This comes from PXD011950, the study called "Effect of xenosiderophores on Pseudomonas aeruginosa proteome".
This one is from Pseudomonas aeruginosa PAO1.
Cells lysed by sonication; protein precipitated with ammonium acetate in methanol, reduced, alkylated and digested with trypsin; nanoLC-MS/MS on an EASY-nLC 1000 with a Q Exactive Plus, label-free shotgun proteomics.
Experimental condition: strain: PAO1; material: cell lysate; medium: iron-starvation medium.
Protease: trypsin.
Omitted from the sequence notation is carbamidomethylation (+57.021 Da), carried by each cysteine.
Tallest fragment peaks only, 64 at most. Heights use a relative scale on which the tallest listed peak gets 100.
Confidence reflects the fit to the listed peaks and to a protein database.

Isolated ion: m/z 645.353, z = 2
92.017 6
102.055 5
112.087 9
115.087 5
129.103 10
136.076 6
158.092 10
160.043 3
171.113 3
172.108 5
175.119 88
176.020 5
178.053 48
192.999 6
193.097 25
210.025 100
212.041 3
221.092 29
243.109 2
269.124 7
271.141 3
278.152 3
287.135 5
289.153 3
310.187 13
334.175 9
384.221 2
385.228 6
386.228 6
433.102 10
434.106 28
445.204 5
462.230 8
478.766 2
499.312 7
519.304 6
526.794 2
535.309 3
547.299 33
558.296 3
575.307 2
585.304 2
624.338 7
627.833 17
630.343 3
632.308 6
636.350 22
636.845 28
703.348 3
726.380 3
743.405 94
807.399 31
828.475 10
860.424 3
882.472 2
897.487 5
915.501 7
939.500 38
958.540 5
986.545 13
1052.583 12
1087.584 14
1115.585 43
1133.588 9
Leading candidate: GYLGRPALSAER - 99%
Calculated monoisotopic mass: 1288.6888 Da
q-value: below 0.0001
From protein: PvdL (pvdL, Q9I157)
Residues: 1479-1490
Protein's organism: Pseudomonas aeruginosa
Annotated peaks: 175.119 y1, 462.230 y4, 743.405 y7, 478.766 y9++, 535.309 y10++, 221.092 b2, 334.175 b3, 547.299 b5, 828.475 b8, 915.501 b9, 986.545 b10, 1115.585 b11, 558.296 b11++, 158.092 y1-NH3, 287.135 y2-NH3, 445.204 y4-NH3, 726.380 y7-NH3, 882.472 y8-NH3, 939.500 y9-NH3, 1052.583 y10-NH3, 526.794 y10-NH3++, 897.487 b9-H2O, 193.097 a2, 519.304 a5, 958.540 a10, 1087.584 a11, 636.350 precursor-H2O++, 636.845 precursor-NH3++, 171.113 int(LG), 102.055 Imm-E, 112.087 Imm-R-NH3, 136.076 Imm-Y